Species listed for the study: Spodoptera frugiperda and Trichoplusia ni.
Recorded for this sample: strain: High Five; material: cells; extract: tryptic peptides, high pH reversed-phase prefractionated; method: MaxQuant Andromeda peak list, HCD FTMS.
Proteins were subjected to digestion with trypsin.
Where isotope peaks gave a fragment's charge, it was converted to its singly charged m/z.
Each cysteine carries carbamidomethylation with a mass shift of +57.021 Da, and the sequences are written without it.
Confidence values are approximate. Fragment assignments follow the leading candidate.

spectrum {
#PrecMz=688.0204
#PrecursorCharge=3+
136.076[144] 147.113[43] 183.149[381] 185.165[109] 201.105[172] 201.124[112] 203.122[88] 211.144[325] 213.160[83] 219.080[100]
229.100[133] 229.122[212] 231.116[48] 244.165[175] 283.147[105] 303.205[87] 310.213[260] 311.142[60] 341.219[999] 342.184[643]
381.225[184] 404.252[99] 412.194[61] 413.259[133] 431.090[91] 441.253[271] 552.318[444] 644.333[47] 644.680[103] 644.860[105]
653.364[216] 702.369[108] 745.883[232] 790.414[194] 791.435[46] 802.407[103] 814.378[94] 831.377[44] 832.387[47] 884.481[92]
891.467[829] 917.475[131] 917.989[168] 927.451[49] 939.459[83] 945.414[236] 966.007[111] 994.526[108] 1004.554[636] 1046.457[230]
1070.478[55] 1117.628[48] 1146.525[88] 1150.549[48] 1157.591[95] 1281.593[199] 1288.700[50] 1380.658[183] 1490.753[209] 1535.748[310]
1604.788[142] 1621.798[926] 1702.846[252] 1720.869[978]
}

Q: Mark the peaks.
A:
147.113 → y1
244.165 → y2
341.219 → y3
552.318 → y5
653.364 → y6
790.414 → y7
891.467 → y8
1004.554 → y9
1117.628 → y10
1288.700 → y12
644.860 → y12^2
702.369 → y13^2
1490.753 → y14
745.883 → y14^2
1621.798 → y15
1720.869 → y16
917.475 → y17^2
966.007 → y18^2
229.100 → b2
342.184 → b3
441.253 → b4
831.377 → b8
945.414 → b9
1604.788 → y15-NH3
802.407 → y15-H2O^2
1702.846 → y16-H2O
201.105 → a2
413.259 → a4
183.149 → internal PI-CO
185.165 → internal IV-CO
203.122 → internal VM-CO
211.144 → internal PI
213.160 → internal IV
219.080 → internal MS
231.116 → internal VM
310.213 → internal PIV
832.387 → b8 13C

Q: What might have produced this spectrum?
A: MPIVMSDGNIITHTPNPPK
Match confidence: firm, 99%

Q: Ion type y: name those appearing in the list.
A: y1, y2, y3, y5, y6, y7, y8, y9, y10, y12, y13, y14, y15, y16, y17 and y18.